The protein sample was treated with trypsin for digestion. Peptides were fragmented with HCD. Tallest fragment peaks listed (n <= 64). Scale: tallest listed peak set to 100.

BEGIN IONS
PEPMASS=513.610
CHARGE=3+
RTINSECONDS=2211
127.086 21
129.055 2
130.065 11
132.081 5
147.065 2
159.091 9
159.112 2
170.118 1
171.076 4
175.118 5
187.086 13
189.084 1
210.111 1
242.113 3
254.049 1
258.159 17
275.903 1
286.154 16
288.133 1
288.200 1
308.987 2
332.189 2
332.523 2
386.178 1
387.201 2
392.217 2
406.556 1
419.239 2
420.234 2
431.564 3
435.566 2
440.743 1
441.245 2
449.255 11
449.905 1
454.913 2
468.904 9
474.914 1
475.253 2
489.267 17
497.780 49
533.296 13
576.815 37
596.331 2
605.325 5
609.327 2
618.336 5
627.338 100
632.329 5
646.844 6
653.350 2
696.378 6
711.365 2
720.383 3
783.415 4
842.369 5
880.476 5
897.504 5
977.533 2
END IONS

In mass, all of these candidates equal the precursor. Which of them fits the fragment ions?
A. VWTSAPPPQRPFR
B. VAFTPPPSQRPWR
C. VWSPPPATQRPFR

Result: A, VWTSAPPPQRPFR. Ion matches (b and y): 12 for A, 2 for B and 6 for C.

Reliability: 0.99
Assigned peaks:
  175.118 y1
  419.239 y3
  897.504 y7
  449.255 y7++
  497.780 y8++
  533.296 y9++
  576.815 y10++
  627.338 y11++
  720.383 y12++
  286.154 b2
  387.201 b3
  609.327 b11++
  783.415 y6-NH3
  392.217 y6-NH3++
  880.476 y7-NH3
  440.743 y7-NH3++
  977.533 y8-NH3
  489.267 y8-NH3++
  618.336 y11-H2O++
  711.365 y12-H2O++
  258.159 a2
  171.076 int TS-H2O
  189.084 int TS
  288.133 int WT
  159.091 imm(W)